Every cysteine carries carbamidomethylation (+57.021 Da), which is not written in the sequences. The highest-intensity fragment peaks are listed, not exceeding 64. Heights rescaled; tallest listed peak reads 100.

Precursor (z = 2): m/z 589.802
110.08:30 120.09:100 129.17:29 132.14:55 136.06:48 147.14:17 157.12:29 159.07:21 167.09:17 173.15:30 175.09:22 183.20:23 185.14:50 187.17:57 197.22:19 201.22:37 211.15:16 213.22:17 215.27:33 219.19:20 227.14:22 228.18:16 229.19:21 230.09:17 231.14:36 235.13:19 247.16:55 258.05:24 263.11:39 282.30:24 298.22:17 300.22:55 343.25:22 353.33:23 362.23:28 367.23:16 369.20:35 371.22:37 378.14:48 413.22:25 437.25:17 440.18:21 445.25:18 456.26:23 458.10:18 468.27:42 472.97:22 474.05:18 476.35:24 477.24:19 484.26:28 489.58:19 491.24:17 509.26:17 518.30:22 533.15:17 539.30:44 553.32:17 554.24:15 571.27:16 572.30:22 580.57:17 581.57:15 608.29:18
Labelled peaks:
m/z 132.14: y(1) +L
m/z 247.16: y(2) +D
m/z 362.23: y(3) +D
m/z 509.26: y(4) +F
m/z 608.29: y(5) +V
m/z 185.14: b(2) +LA
m/z 300.22: b(3) +D
m/z 371.22: b(4) +A
m/z 484.26: b(5) +L
m/z 571.27: b(6) +S
m/z 229.19: y(2)-18
m/z 491.24: y(4)-18
m/z 167.09: b(2)-18
m/z 553.32: b(6)-18
m/z 157.12: a(2)
m/z 343.25: a(4)
m/z 120.09: immonium F
Possible identities: {"LADALSVFDDL": "99%"}
PTMs: none; Calculated monoisotopic mass: 1177.5867 Da; Bond coverage: 9 of 10; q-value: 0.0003; Precursor neutral mass: 1177.589 Da; Residues whose order the peaks leave open: L1-A2

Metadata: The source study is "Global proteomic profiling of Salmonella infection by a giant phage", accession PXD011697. Sample organism: Salmonella phage SPN3US. Recorded for this sample: material: cells; medium: M9CA medium with glucose. The peptides result from digestion with trypsin. The mass spectrometer was Orbitrap Fusion Lumos. Fragment tolerance: 0.5 m/z.